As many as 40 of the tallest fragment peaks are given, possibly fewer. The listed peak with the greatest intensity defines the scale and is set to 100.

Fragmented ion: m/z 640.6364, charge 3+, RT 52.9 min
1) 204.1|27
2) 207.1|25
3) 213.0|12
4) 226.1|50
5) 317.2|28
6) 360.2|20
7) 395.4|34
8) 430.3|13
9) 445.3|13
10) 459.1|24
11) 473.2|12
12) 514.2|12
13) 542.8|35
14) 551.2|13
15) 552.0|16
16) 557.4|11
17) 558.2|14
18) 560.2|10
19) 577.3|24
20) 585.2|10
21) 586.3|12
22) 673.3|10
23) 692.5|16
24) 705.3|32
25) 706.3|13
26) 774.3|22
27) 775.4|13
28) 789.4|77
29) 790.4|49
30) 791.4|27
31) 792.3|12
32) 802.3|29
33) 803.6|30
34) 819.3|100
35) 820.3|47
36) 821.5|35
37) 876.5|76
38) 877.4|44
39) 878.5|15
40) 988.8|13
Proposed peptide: AYSHMDNPQSPDFLLGK 99%
Modified residues: none
Elemental formula: C85H126N22O27S
Calculated monoisotopic mass: 1918.8883 Da
Share of listed intensity explained: 63%
Backbone bonds with an ion: 10 of 16
Measured neutral mass: 1918.887 Da
Termini: one end was not made by the enzyme
Order not fixed by the main ion series: A1-H4, M5-D6, P8-Q9, G16-K17
Annotation: y2 (204.1), a2 (207.1), y3 (317.2), y7^2 (395.4), y4 (430.3), b4 (459.1), y10^2 (551.2), b10-H2O^2 (557.4), y5 (577.3), y6 (692.5), b6 (705.3), b6 isotope (706.3), y7 (789.4), y7 isotope (790.4), b14^2 or b7-NH3 (802.3), b7 (819.3), b7 isotope (820.3), y8 (876.5), y8 isotope (877.4)

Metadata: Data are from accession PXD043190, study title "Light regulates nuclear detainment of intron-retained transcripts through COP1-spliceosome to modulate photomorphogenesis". Species: Arabidopsis thaliana. The digesting enzyme was trypsin. Tandem mass spectra were obtained on Orbitrap Fusion by means of HCD fragmentation. Low-resolution MS/MS; allow 0.5 m/z on fragment masses.